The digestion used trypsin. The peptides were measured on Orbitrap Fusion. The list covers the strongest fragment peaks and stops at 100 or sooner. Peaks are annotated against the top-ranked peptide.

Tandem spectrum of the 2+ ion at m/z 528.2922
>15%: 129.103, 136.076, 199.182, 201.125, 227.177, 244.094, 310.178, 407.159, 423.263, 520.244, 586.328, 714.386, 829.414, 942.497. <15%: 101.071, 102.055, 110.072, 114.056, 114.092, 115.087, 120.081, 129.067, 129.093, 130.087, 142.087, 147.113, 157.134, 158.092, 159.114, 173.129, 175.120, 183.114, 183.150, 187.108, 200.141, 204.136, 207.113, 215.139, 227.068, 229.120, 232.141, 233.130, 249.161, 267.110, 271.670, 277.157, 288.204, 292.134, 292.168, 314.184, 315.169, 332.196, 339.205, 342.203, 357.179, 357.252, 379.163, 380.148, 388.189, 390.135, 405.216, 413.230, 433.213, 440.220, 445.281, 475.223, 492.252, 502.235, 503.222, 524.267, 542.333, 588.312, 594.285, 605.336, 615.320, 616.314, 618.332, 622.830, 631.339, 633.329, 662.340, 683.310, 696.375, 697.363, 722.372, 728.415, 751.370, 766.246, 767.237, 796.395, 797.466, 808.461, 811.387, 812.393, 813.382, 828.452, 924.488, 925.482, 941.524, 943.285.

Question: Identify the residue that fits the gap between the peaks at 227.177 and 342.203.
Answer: It works out to 115.026, which fits aspartate (D) (residue mass 115.027).

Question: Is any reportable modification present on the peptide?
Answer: No, none.

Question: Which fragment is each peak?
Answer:
101.07,imm(Q)
129.10,y1-H2O
130.09,y1-NH3
136.08,imm(Y)
147.11,y1
199.18,a2
201.13,int. LD-CO
227.18,b2
229.12,int. LD
244.09,int. DQ
249.16,int. YL-CO
277.16,int. YL
292.17,y2-H2O
310.18,y2
342.20,b3
357.18,int. LDQ
405.22,int. QYL
407.16,int. DQY
423.26,y3
440.22,int. YLY
520.24,int. LDQY
586.33,y4
605.34,a5
615.32,b5-H2O
633.33,b5
697.36,y5-NH3
714.39,y5
812.39,y6-NH3
829.41,y6
924.49,y7-H2O
942.50,y7

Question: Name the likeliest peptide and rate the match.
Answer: ILDQYLYK
Confidence: 0.99
Competing matches: -

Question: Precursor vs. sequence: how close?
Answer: The calculated m/z comes out at 528.2922, for an error of 0.0 ppm.

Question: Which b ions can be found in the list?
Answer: b2, b3 and b5.

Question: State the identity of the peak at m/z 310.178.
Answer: m/z 310.178 corresponds to y2, i.e. the last 2 residues (YK), charge 1+.